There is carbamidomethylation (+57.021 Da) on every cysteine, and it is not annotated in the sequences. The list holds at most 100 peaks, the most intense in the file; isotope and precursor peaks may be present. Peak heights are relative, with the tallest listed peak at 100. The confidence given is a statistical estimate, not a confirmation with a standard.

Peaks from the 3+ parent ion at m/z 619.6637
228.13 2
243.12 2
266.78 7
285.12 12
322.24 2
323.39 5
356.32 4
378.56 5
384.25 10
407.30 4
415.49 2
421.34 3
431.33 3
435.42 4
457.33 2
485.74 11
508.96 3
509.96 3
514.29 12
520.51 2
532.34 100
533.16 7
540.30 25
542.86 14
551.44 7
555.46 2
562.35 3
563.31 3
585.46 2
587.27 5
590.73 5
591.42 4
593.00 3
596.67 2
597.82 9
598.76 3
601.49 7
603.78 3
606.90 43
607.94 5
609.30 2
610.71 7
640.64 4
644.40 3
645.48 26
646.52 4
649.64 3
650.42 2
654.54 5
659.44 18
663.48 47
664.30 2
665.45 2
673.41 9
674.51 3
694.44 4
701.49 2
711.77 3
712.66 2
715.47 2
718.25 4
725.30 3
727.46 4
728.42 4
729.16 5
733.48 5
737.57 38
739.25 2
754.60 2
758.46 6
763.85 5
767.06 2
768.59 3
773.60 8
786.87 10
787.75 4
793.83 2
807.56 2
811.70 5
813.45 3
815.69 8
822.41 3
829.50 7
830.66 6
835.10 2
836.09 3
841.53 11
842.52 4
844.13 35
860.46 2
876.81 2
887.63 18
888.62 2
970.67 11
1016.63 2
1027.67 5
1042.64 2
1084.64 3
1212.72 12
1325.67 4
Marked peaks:
ion	m/z
b3	228.13
b4	285.12
y2	322.24
b5	384.25
b9^2	421.34
y3	435.42
b10^2	485.74
y9^2	508.96
b11^2 or y4-H2O	514.29
y4	532.34
y4 13C	533.16
b6	540.30
b12^2	542.86
b13-H2O^2	597.82
b13^2	606.90
y5	645.48
y5 13C	646.52
y12^2	659.44
b14^2	663.48
b8	694.44
y13^2	737.57
b16^2	768.59
y6	773.60
y14^2	786.87
y15^2	815.69
b9	841.53
b9 13C	842.52
y16^2	844.13
y8	887.63
y8 13C	888.62
b10	970.67
y9	1016.63
b11	1027.67
b12	1084.64
b13	1212.72
b14	1325.67
Matches:
#1 [+26.0157]-SGGGVRPGFEGGQLPLFR (very likely)
Precursor mass error: -0.0 ppm
Cleavages seen: 14 of 17
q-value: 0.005
Protein match: Large ribosomal subunit protein uL15 (rplO, A6QJ73)
Protein positions: 42-59
Order taken from the database: S1-G2, P7-G8, F17-R18

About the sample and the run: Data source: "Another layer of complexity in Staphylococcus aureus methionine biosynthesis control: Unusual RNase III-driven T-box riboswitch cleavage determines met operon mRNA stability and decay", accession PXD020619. Taxon: Staphylococcus aureus subsp. aureus str. Newman. Enzyme used for proteolysis: trypsin. Fragmentation | CID. Fragment tolerance: 0.5 m/z.